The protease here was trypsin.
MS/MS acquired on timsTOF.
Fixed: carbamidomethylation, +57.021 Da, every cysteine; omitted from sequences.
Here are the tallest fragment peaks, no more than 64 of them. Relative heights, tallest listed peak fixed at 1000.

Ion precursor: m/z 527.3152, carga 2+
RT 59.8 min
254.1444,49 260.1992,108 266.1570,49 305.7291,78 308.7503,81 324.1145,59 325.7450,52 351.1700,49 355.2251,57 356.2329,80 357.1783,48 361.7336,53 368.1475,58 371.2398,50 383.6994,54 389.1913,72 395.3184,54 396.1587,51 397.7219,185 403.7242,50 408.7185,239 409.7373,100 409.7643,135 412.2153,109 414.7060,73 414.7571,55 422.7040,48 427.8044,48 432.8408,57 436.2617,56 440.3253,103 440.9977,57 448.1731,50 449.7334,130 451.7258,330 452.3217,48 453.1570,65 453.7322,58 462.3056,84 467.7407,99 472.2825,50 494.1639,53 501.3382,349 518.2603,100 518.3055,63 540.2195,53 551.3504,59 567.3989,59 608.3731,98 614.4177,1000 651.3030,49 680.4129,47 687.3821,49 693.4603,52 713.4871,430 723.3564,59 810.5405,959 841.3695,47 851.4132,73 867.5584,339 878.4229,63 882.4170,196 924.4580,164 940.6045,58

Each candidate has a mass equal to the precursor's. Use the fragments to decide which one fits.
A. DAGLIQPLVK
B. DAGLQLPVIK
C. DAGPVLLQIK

Candidate C: DAGPVLLQIK. Tally of matched b and y ions: 3 for A, 4 for B and 6 for C.

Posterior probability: 0.99
Ions assigned: 260.20 = y2+; 501.34 = y4+; 518.31 = p-H2O++; 551.35 = internal-PVLLQ; 614.42 = y5+; 713.49 = y6+; 810.54 = y7+; 867.56 = y8+